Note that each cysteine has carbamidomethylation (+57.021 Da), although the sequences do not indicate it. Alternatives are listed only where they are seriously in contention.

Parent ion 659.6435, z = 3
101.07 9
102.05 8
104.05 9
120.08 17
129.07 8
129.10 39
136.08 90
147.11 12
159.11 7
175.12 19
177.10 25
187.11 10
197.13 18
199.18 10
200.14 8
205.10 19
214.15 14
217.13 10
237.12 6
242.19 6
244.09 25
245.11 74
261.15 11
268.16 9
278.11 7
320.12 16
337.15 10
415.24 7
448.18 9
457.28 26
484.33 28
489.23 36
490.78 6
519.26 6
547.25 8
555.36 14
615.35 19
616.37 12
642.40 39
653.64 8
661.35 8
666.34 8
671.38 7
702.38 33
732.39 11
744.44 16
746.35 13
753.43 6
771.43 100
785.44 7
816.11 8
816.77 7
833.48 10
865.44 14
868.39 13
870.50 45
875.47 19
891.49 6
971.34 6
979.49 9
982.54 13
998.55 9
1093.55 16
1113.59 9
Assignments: y1 +R = 175.12, y6 = 744.44, y7 +M = 875.47, y11^2 = 666.34, y12^2 +C = 746.35, y14^2 +DE = 868.39, b8-H2O = 971.34, a1 = 101.07, a2 = 214.15, p-H2O^3 = 653.64, imm E = 102.05, imm M = 104.05
Likeliest peptide: QIDECDNNLMQELAKR
ID confidence: very likely
Formula: C79H133N25O30S2
Calculated monoisotopic mass: 1975.9092 Da
Intensity explained: 13%
Cleavages seen: 6 of 15
Measured neutral mass: 1975.909 Da
Probably co-isolated: LKDVLTYYNYSGTPVNK [z=3] - y1 = 147.11, b2 = 242.19, y2 = 261.15, y4 = 457.28, y6 = 615.35, y7 = 702.38, b7 = 833.48, y8 = 865.44, y9 = 979.49

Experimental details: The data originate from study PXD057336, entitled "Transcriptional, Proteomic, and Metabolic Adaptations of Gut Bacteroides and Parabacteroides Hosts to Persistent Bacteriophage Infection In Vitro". Proteolysis was carried out with trypsin. For these measurements the instrument was Orbitrap Exploris 480 and fragmentation was done by HCD.